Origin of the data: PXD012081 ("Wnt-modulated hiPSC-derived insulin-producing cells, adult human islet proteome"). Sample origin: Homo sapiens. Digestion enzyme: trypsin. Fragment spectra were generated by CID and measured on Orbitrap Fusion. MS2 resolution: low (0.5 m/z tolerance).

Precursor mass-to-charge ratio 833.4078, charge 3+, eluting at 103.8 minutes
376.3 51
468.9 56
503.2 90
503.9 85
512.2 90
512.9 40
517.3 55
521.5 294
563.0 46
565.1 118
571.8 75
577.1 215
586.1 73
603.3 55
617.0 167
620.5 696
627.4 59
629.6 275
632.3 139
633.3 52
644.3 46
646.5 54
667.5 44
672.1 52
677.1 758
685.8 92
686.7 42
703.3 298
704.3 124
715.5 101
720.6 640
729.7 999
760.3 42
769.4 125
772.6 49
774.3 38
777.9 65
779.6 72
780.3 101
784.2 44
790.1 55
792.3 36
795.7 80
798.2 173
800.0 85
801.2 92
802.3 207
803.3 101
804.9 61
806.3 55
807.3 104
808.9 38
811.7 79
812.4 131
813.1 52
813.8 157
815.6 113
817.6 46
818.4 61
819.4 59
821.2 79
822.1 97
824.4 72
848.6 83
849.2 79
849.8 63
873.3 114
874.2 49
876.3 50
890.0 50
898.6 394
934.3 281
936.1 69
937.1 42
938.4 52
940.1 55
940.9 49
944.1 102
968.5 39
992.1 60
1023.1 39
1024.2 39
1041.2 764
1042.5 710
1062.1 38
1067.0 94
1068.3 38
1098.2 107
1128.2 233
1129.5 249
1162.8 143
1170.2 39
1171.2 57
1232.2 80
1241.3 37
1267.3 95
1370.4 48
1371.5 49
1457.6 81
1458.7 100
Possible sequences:
1) [+229.1629]-HNYYESFSLSPAAVADNVER (confidence 99%)
Elemental formula: C108[13C]4H165N28[15N]O36 | Calculated monoisotopic mass: 2497.2077 Da | Precursor error: -2.4 ppm | Intensity explained: 45% | Bond coverage: 13 of 19 | Taxon: Homo sapiens | Neutral mass: 2497.202 Da
Peak assignments: b6++ or y10-H2O++ 512.2, y4 517.3, y10++ 521.5, y11++ 565.1, y5 632.3, y5 iso1 633.3, b3 644.3, b9++ 685.8, y6 703.3, y6 iso1 704.3, b10-H2O++ or b10-NH3++ 720.6, b10++ 729.7, b11++ 777.9, y7 802.3, y7 iso1 803.3, b4 807.3, b12++ 813.8, y8 873.3, y8 iso1 874.2, b14++ 898.6, b15++ 934.3, y9 944.1, y10 1041.2, y19++ 1067.0, b18++ 1098.2, b19++ 1162.8, b9 1370.4, b9 iso1 1371.5, b10 1457.6, y14-NH3 1458.7